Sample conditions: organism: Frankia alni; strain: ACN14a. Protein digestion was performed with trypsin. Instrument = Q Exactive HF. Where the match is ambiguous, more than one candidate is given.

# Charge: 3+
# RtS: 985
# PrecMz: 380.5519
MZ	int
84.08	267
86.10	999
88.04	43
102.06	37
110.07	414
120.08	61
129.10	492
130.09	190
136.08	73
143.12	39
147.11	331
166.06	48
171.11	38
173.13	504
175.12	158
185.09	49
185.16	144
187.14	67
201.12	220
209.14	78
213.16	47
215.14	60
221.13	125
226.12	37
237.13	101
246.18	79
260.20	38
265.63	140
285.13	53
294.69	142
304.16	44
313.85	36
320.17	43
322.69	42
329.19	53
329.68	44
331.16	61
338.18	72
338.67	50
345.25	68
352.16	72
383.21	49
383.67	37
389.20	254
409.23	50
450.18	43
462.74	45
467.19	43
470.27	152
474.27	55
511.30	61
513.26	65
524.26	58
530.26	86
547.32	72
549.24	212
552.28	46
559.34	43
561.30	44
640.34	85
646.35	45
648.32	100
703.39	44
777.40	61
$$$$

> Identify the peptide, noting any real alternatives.
SIHVDDKVVK
Confidence in the match: 99%

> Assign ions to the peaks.
86.10 -> L/I immonium; 173.13 -> y3(2+); 129.10 -> y1-18; 110.07 -> H immonium; 147.11 -> y1; 84.08 -> K-17 immonium; 201.12 -> b2; 130.09 -> y1-17; 470.27 -> y8(2+); 294.69 -> y5(2+); 237.13 -> HV internal; 246.18 -> y2; 209.14 -> HV-28 internal; 338.18 -> b3; 352.16 -> HVD internal; 345.25 -> y3; 552.28 -> b5; 703.39 -> y6; 88.04 -> D immonium; 467.19 -> HVDD internal; 320.17 -> b3-18; 313.85 -> y8(3+)